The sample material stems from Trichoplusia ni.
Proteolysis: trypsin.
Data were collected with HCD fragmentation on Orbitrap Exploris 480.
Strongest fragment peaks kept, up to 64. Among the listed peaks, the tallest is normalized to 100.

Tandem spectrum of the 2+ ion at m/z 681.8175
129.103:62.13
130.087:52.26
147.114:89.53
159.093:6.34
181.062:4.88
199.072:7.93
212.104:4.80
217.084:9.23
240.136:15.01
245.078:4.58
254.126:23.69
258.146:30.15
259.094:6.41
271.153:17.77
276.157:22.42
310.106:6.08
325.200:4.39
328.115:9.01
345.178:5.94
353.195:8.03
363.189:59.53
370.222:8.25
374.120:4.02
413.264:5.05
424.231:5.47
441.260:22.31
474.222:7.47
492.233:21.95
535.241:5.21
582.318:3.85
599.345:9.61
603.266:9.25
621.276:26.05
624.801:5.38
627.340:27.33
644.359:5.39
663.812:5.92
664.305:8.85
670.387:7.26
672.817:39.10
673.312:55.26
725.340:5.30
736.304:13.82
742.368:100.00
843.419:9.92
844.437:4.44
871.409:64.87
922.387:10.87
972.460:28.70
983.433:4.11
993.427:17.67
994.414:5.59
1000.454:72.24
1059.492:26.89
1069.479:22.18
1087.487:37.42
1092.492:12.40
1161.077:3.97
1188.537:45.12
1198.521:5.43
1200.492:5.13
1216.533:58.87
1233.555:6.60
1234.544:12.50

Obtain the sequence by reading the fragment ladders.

Given a precursor m/z of 681.8175 and a charge of 2+, the neutral mass equals 1361.620 Da.

From a start of water plus a proton (19.018), the y ions read from the C-terminal end:
y1 147.114: +128.096 = K
y2 276.157: +129.043 = E
y3 363.189: +87.032 = S
y4 492.233: +129.044 = E
y5 621.276: +129.043 = E
y6 736.304: +115.028 = D
y7 922.387: +186.083 = W
y8 993.427: +71.040 = A
y9 1092.492: +99.065 = V
How far from the last y ion to MH+? 270.14 = tentatively N + R, order unknown

b series from the N-terminal end, starting value H+ (1.007):
b2 271.153: +270.146 = tentatively N + R, order unknown
b3 370.222: +99.069 = V
b4 441.260: +71.038 = A
b5 627.340: +186.080 = W
b6 742.368: +115.028 = D
b7 871.409: +129.041 = E
b8 1000.454: +129.045 = E
b9 1087.487: +87.033 = S
b10 1216.533: +129.046 = E
MH+ less water exceeds the last b ion by 128.08, corresponding to K

These steps get as far as [270.146]VAWDEESEK, leaving the gaps open.

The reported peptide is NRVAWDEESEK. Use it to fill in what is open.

270.146 = NR (calculated 270.144)
The peptide's calculated mass is 1361.621 Da.

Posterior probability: 0.99
Assigned peaks:
129.103 → y1-H2O
130.087 → y1-NH3
147.114 → y1
159.093 → Imm-W
199.072 → int. ES-H2O
217.084 → int. ES
245.078 → int. DE
254.126 → b2-NH3
258.146 → y2-H2O
259.094 → int. EE
271.153 → b2
276.157 → y2
345.178 → y3-H2O
353.195 → b3-NH3
363.189 → y3
370.222 → b3
374.120 → int. DEE
413.264 → a4
424.231 → b4-NH3
441.260 → b4
474.222 → y4-H2O
492.233 → y4
535.241 → b9-H2O^2
599.345 → a5
603.266 → y5-H2O
621.276 → y5
624.801 → y10^2
627.340 → b5
672.817 → prec-H2O^2
673.312 → prec-NH3^2
725.340 → b6-NH3
736.304 → y6
742.368 → b6
843.419 → a7
871.409 → b7
922.387 → y7
972.460 → a8
983.433 → b8-NH3
993.427 → y8
1000.454 → b8
1059.492 → a9
1069.479 → b9-H2O
1087.487 → b9
1092.492 → y9
1188.537 → a10
1198.521 → b10-H2O
1216.533 → b10